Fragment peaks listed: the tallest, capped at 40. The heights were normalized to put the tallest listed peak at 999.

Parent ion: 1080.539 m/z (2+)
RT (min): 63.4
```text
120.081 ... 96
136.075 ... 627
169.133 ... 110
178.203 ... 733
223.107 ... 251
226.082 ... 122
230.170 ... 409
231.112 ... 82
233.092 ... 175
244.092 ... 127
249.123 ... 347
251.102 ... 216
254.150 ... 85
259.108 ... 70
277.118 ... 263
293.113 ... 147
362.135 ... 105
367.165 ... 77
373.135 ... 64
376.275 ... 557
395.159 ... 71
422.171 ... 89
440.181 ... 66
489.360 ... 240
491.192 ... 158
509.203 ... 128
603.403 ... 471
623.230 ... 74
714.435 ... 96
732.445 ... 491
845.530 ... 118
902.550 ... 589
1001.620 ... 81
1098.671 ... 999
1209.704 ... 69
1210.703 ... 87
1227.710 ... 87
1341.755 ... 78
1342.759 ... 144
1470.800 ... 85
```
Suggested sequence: EFYSYENEPVGIENLK[TMT6plex]
Reliability: very high, 99%
Mods: a TMT 6/10/11-plex tag on K16
Chemical formula: C96[13C]4H147N20[15N]O32
Monoisotopic mass: 2159.0626 Da
Protein match: Microsomal triglyceride transfer protein large subunit (Mttp, O08601)
Position in protein: 134-149
Organism: Mus musculus
Measured neutral mass: 2159.063 Da
Identified fragments:
* 120.08 = immonium F
* 136.08 = immonium Y
* 223.11 = YS-CO internal
* 226.08 = EN-H2O internal
* 230.17 = whole tag
* 233.09 = YS-H2O internal
* 244.09 = EN internal
* 249.12 = a2+
* 251.10 = YS internal
* 254.15 = PVG internal
* 259.11 = b2-H2O+
* 277.12 = b2+
* 293.11 = YE internal
* 373.14 = ENE internal
* 376.28 = y1+
* 422.17 = b3-H2O+
* 440.18 = b3+
* 489.36 = y2+
* 509.20 = b4-H2O+
* 603.40 = y3+
* 714.44 = y4-H2O+
* 732.45 = y4+
* 845.53 = y5+
* 902.55 = y6+
* 1001.62 = y7+
* 1098.67 = y8+
* 1209.70 = y9-H2O+
* 1210.70 = y9-H2O+ isotope
* 1227.71 = y9+
* 1341.76 = y10+
* 1470.80 = y11+

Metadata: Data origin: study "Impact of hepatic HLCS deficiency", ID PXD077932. Derived from Mus musculus. Sample conditions: run type: fraction series; material: liver; genotype: Hlcs floxed; time: 24 h fasted; tmt mix: eGFP-injected control and iCre-injected Hlcs liver knockout; fraction: 21. Cleaved with trypsin. Fragmentation: HCD; instrument: Orbitrap Fusion Lumos.